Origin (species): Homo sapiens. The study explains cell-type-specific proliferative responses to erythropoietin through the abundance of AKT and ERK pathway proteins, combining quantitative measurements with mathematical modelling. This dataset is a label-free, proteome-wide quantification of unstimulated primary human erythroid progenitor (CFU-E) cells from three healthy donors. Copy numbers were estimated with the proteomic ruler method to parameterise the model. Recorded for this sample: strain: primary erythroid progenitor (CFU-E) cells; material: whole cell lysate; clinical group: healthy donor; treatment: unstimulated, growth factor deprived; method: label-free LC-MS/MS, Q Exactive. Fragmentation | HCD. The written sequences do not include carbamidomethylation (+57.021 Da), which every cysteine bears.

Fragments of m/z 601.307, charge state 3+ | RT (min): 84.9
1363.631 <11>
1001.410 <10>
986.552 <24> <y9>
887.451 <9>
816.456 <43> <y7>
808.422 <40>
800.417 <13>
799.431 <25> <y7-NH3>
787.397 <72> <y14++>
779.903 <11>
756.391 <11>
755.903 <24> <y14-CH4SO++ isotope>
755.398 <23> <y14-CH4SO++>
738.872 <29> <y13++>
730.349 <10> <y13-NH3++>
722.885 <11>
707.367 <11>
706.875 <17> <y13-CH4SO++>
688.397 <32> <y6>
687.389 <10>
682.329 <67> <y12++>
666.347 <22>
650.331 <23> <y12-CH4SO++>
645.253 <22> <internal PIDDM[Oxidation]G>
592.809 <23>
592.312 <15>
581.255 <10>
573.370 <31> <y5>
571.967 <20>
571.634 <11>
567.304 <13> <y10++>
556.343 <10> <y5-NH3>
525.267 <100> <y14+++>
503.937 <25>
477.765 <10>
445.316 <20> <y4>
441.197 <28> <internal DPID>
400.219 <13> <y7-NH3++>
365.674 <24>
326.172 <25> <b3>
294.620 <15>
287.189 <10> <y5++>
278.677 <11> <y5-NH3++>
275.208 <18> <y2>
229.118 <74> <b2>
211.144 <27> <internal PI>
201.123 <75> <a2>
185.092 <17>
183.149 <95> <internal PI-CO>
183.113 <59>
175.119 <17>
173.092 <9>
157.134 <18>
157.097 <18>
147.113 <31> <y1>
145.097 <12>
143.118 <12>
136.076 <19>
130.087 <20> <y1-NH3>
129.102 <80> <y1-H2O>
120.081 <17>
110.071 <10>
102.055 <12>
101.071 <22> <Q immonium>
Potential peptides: {"LDPIDDM[Oxidation]GIQDQGLKK": "confident"}
Modified residues: oxidation on M7
Calculated mass: 1800.8928 Da
Backbone bonds with an ion: 11 of 15
Precursor neutral mass: 1800.899 Da
Order not shown by the fragments: L1-D2, G8-I9, G13-L14